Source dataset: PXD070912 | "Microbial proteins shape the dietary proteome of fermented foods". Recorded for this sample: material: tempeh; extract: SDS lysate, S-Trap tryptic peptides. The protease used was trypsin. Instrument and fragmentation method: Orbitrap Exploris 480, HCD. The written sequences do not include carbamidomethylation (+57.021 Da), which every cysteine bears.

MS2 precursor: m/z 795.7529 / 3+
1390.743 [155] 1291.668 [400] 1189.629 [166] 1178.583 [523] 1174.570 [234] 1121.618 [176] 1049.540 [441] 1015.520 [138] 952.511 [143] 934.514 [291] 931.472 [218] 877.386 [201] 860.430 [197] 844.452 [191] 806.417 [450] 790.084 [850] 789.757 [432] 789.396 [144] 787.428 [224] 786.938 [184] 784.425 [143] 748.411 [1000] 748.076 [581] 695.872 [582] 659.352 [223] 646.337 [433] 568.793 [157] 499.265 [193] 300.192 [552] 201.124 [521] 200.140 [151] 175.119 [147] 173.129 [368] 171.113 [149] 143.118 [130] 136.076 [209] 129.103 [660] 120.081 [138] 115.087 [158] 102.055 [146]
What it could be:
1. VAADLRDKATAVGWAAAHFSAEK - 60%
2. QVKNNNPFSFLVPPQESQRR - 5%
More than one peptide fits the precursor and some of the fragments.
Precursor neutral mass: 2384.237 Da
Annotation for the leading candidate:
1390.743 [155] [?] 1291.668 [400] [?] 1189.629 [166] [?] 1178.583 [523] [?] 1174.570 [234] [y11] 1121.618 [176] [?] 1049.540 [441] [?] 1015.520 [138] [?] 952.511 [143] [?] 934.514 [291] [?] 931.472 [218] [y9] 877.386 [201] [?] 860.430 [197] [y8] 844.452 [191] [?] 806.417 [450] [?] 790.084 [850] [p-NH3+++] 789.757 [432] [p-H2O+++] 789.396 [144] [y7] 787.428 [224] [?] 786.938 [184] [?] 784.425 [143] [?] 748.411 [1000] [?] 748.076 [581] [?] 695.872 [582] [?] 659.352 [223] [?] 646.337 [433] [?] 568.793 [157] [?] 499.265 [193] [?] 300.192 [552] [?] 201.124 [521] [?] 200.140 [151] [?] 175.119 [147] [?] 173.129 [368] [?] 171.113 [149] [b2] 143.118 [130] [a2] 136.076 [209] [?] 129.103 [660] [y1-H2O] 120.081 [138] [immonium F] 115.087 [158] [?] 102.055 [146] [immonium E]